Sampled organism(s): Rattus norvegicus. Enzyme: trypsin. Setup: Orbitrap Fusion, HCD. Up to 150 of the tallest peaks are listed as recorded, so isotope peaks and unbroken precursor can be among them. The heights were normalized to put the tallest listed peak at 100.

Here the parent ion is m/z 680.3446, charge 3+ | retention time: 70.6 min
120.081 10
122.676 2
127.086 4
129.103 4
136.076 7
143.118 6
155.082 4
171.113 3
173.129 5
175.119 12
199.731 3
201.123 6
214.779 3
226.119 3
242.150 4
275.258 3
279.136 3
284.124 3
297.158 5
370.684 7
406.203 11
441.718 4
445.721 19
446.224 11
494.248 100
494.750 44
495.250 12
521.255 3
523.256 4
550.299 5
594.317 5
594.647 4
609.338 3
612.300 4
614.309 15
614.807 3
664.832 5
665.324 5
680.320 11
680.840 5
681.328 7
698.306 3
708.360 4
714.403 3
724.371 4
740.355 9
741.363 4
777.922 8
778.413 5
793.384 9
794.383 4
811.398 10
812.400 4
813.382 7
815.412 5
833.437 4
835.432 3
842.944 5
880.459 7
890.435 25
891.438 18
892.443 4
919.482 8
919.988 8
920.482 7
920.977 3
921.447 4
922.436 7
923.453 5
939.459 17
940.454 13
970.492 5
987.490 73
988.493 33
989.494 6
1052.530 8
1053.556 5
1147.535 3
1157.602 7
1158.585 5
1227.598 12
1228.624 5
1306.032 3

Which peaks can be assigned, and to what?
175.119 y1+ +R, 550.299 y4+ +FLD, 665.324 y5+ +D, 793.384 y6+ +Q, 890.435 y7+ +P, 445.721 y7++, 987.490 y8+ +P, 494.248 y8++, 1157.602 y10+ +GL, 1228.624 y11+ +A, 201.123 b2+ +LS, 612.300 b6+, 740.355 b7+ +Q, 811.398 b8+ +A, 939.459 b10+ +AG, 1052.530 b11+ +L, 523.256 b5-H2O+, 921.447 b10-H2O+, 922.436 b10-NH3+, 173.129 a2+, 143.118 internal GL-CO, 171.113 internal GL, 226.119 internal PQ, 242.150 internal AGL, 284.124 internal DPA, 297.158 internal PAQ, 120.081 Imm-F, 446.224 y7++ 13C, 494.750 y8++ 13C, 495.250 y8++ 13C2, 741.363 b7+ 13C, 794.383 y6+ 13C, 812.400 b8+ 13C, 891.438 y7+ 13C, 892.443 y7+ 13C2, 988.493 y8+ 13C, 989.494 y8+ 13C2

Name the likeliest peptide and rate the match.
LSQDPAQAAGLPPQDFLDR
ID confidence: 0.99

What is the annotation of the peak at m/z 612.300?
At m/z 612.300: b6+, corresponding to the first 6 residues (LSQDPA), charge 1+.

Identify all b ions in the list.
b2, b6, b7, b8, b10 and b11.